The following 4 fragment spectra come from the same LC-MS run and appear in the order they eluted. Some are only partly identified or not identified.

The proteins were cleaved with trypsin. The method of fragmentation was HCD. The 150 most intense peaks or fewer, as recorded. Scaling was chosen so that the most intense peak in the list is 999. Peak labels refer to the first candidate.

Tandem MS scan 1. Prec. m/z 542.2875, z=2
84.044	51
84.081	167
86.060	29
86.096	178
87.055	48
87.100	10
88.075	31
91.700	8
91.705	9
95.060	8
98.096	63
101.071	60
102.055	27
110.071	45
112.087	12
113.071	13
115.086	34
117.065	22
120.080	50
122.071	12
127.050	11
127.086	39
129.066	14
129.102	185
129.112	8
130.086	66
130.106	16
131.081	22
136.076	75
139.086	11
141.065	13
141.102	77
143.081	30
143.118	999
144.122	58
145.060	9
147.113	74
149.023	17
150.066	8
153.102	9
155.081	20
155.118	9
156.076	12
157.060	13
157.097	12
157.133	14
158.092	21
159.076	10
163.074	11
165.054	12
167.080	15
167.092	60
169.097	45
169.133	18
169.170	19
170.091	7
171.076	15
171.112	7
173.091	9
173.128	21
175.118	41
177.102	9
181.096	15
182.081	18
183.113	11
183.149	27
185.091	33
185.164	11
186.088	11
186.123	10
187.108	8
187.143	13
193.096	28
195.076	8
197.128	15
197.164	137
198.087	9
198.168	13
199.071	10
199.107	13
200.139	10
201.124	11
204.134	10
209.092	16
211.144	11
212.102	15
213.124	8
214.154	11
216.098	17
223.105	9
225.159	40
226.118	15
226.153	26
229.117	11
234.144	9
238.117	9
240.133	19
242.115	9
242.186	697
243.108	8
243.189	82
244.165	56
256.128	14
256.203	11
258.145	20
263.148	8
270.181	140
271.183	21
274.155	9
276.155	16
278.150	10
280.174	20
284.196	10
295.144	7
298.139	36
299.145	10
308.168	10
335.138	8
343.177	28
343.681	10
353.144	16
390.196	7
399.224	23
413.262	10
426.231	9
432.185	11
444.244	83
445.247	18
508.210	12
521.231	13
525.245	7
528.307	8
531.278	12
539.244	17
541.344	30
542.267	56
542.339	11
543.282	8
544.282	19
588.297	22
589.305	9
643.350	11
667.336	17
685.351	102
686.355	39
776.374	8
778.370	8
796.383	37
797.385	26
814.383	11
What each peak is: 84.044: imm E-H2O, 84.081: imm K-NH3, 86.096: imm L/I, 87.100: imm L/I isotope, 102.055: imm E, 117.065: int. GS-CO, 127.050: int. GS-H2O, 127.086: int. PG-CO, 129.102: y1-H2O, 130.086: y1-NH3, 130.106: y1-H2O isotope, 141.102: int. PA-CO, 143.118: a1, 144.122: a1 isotope, 145.060: int. GS, 147.113: y1, 155.081: int. PG, 157.097: int. SP-CO, 167.080: int. SP-H2O, 169.097: int. PA, 171.112: b1, 185.091: int. SP, 201.124: int. VE-CO, 229.117: int. VE, 238.117: int. SPA-H2O, 242.115: int. PGS, 242.186: a2, 243.189: a2 isotope, 256.128: int. SPA, 258.145: y2-H2O, 270.181: b2, 271.183: b2 isotope, 276.155: y2, 298.139: int. PAE, 299.145: int. PAE isotope, 343.177: y7(2+), 343.681: y7(2+) isotope, 399.224: b3, 426.231: y4-H2O, 444.244: y4, 445.247: y4 isotope, 531.278: y5, 539.244: int. PGSPAE, 588.297: y6, 589.305: y6 isotope, 667.336: y7-H2O, 685.351: y7, 686.355: y7 isotope, 796.383: y8-H2O, 797.385: y8-H2O isotope
Candidate sequences:
  (cam)-LVEPGSPAEK	70%

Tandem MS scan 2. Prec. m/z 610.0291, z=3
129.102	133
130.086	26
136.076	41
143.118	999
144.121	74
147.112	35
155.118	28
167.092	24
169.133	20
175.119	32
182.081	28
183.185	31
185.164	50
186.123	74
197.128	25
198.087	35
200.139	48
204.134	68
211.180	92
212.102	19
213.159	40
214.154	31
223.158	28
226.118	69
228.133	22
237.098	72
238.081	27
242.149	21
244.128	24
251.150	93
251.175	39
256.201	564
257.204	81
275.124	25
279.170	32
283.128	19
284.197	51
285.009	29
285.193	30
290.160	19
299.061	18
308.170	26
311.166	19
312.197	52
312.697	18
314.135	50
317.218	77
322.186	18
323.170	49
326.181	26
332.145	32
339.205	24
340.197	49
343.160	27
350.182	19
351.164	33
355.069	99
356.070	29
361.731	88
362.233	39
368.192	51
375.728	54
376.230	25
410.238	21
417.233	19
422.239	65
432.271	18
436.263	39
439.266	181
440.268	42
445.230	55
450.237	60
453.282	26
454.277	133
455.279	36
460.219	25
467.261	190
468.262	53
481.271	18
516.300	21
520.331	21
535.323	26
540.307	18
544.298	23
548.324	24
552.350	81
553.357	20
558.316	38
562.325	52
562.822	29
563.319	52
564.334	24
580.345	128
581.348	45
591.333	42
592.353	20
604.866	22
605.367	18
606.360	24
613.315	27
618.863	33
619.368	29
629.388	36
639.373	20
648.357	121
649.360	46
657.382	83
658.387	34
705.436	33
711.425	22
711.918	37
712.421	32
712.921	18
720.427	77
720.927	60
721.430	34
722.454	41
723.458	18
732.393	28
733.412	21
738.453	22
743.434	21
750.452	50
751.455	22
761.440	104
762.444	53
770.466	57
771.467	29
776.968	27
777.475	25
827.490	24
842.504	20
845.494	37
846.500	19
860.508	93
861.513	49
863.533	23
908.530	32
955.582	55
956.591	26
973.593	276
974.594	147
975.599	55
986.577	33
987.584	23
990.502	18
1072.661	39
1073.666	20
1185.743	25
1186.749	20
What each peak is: no assignments
Candidate sequences: not identified

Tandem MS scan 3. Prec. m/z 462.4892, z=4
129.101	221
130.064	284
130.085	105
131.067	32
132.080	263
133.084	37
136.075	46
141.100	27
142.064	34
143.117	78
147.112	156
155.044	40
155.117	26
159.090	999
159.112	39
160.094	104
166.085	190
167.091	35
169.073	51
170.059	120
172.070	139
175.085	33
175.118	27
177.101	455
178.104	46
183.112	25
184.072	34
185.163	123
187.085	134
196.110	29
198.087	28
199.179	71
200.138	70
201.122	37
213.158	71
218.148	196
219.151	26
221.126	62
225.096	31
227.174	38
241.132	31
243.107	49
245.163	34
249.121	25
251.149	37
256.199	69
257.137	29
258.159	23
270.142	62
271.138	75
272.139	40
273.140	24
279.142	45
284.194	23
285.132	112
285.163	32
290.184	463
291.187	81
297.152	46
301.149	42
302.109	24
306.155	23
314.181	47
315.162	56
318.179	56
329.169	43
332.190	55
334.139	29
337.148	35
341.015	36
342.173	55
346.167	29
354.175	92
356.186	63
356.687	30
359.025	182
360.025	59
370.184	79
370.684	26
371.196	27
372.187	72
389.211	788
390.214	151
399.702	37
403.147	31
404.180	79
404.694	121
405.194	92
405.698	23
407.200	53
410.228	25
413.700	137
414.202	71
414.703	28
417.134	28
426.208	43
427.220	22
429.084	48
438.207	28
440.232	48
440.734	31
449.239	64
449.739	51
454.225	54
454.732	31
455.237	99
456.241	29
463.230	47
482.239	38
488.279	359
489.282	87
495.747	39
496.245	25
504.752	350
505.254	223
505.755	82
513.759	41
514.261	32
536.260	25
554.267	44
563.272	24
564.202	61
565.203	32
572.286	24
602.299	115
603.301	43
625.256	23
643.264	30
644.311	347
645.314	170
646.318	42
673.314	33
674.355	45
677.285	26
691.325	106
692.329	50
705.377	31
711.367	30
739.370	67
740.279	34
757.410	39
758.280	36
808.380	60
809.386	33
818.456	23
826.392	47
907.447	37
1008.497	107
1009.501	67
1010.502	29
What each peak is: 129.101: y1-H2O, 130.085: y1-NH3, 147.112: y1, 159.090: imm W, 160.094: imm W isotope, 172.070: int. GN, 177.101: a1, 178.104: a1 isotope, 200.138: y2-H2O, 201.122: y2-NH3, 218.148: y2, 219.151: y2 isotope, 221.126: int. TF-CO, 225.096: int. HS, 243.107: int. GNA, 249.121: int. TF, 251.149: int. LH, 257.137: int. HF-CO, 271.138: int. VGN, 285.132: int. HF, 290.184: a2, 291.187: a2 isotope, 314.181: y3-H2O, 315.162: y3-NH3, 318.179: b2, 329.169: y6-NH3(2+), 332.190: y3, 342.173: int. VGNA, 370.184: b5(2+), 370.684: b5(2+) isotope, 372.187: y4-NH3, 389.211: y4, 390.214: y4 isotope, 404.694: b6-H2O(2+), 405.194: b6-H2O(2+) isotope, 405.698: b6-H2O(2+) 2nd isotope, 413.700: b6(2+), 414.202: b6(2+) isotope, 414.703: b6(2+) 2nd isotope, 454.225: b7-H2O(2+), 455.237: b3, 456.241: b3 isotope, 488.279: y5, 489.282: y5 isotope, 504.752: b8-H2O(2+), 505.254: b8-H2O(2+) isotope, 505.755: b8-H2O(2+) 2nd isotope, 513.759: b8(2+), 514.261: b8(2+) isotope, 602.299: b4, 603.301: b4 isotope, 674.355: y6, 808.380: b6-H2O, 809.386: b6-H2O isotope, 826.392: b6, 907.447: b7-H2O, 1008.497: b8-H2O, 1009.501: b8-H2O isotope, 1010.502: b8-H2O 2nd isotope
Candidate sequences:
  (cam)-FLHFHSVTFWVGNAK	70%

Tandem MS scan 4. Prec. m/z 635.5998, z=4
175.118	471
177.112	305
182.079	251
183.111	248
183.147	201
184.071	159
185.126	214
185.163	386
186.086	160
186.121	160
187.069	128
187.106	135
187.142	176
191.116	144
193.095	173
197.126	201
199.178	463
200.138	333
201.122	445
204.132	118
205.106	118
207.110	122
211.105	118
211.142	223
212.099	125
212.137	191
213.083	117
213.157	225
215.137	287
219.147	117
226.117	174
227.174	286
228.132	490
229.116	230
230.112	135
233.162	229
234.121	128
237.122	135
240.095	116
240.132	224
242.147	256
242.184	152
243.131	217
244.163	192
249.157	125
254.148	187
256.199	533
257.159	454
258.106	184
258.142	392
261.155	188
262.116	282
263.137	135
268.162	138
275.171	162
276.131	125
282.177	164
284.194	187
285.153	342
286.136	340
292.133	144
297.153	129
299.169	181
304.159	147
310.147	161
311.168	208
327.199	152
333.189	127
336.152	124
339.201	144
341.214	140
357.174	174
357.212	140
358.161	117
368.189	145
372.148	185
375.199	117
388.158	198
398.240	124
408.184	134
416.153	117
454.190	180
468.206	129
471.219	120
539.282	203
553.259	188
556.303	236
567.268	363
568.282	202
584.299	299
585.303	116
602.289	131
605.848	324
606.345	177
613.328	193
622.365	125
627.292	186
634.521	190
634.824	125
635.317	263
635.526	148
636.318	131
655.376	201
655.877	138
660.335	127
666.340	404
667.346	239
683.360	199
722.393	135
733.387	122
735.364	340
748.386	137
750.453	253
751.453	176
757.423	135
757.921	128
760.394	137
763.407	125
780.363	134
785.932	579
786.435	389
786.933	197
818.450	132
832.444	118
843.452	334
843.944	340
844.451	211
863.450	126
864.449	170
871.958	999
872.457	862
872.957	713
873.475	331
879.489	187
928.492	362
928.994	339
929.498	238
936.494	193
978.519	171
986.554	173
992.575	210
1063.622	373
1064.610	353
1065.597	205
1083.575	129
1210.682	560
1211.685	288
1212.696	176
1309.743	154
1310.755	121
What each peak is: 200.138: a2, 211.105: b2-NH3, 228.132: b2, 240.095: int. AGE-H2O, 258.106: int. AGE, 262.116: int. GGF, 286.136: int. GEV, 299.169: b3, 357.174: int. AGEV, 372.148: int. NAGE, 468.206: b5-NH3, 556.303: a6, 567.268: b6-NH3, 584.299: b6, 585.303: b6 isotope, 605.848: y10(2+), 606.345: y10(2+) isotope, 622.365: y5, 655.376: y11(2+), 655.877: y11(2+) isotope, 666.340: b7-NH3, 667.346: b7-NH3 isotope, 683.360: b7, 750.453: y6, 751.453: y6 isotope, 757.423: y13(2+), 757.921: y13(2+) isotope, 785.932: y14(2+), 786.435: y14(2+) isotope, 786.933: y14(2+) 2nd isotope, 843.452: y15(2+), 863.450: y16-NH3(2+), 871.958: y16(2+), 872.457: y16(2+) isotope, 872.957: y16(2+) 2nd isotope, 879.489: y7, 928.492: y17(2+), 928.994: y17(2+) isotope, 929.498: y17(2+) 2nd isotope, 992.575: y8, 1063.622: y9, 1083.575: y20-NH3(2+), 1210.682: y10, 1211.685: y10 isotope, 1212.696: y10 2nd isotope, 1309.743: y11, 1310.755: y11 isotope
Candidate sequences:
  LNAGEVVIGDGGFVFALEKRGYVK via the M+1 peak	99%
Explained intensity: 40%